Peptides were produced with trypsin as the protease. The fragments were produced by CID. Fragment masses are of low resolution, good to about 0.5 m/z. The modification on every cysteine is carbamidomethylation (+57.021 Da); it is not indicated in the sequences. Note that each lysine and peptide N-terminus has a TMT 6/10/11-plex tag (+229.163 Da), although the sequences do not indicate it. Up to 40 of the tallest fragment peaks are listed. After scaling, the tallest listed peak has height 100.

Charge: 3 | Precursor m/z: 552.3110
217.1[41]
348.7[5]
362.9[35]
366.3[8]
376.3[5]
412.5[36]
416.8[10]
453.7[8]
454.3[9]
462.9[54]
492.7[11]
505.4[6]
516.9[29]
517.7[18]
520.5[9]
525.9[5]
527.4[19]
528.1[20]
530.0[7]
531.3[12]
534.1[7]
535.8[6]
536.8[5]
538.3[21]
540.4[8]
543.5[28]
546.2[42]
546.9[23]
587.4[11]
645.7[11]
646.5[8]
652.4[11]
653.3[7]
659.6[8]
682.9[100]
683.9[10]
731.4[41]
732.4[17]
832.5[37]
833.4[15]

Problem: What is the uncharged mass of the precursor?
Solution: It comes to 1653.911 Da, via (m/z − 1.00728) × 3.

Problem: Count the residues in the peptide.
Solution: Its length is 11 residues.

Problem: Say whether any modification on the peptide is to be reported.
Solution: No modification to report.

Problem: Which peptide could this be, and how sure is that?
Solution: AATNHVTPEEK - 0.95

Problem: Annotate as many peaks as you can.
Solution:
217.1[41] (?)
348.7[5] (?)
362.9[35] (b(5) 2+)
366.3[8] (y(4) 2+)
376.3[5] (y(1))
412.5[36] (b(6) 2+)
416.8[10] (y(5) 2+)
453.7[8] (b(7)-H2O 2+)
454.3[9] (?)
462.9[54] (b(7) 2+)
492.7[11] (?)
505.4[6] (y(2))
516.9[29] (?)
517.7[18] (?)
520.5[9] (?)
525.9[5] (y(7)-H2O 2+)
527.4[19] (?)
528.1[20] (?)
530.0[7] (?)
531.3[12] (?)
534.1[7] (?)
535.8[6] (?)
536.8[5] (?)
538.3[21] (?)
540.4[8] (?)
543.5[28] (?)
546.2[42] (parent-H2O 3+)
546.9[23] (?)
587.4[11] (b(4))
645.7[11] (?)
646.5[8] (?)
652.4[11] (?)
653.3[7] (?)
659.6[8] (?)
682.9[100] (?)
683.9[10] (?)
731.4[41] (y(4))
732.4[17] (y(4) 13C)
832.5[37] (y(5))
833.4[15] (y(5) 13C)

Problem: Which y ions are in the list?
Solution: y1, y2, y4 and y5.

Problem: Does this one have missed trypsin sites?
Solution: No missed sites.

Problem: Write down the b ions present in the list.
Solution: b4, b5, b6 and b7.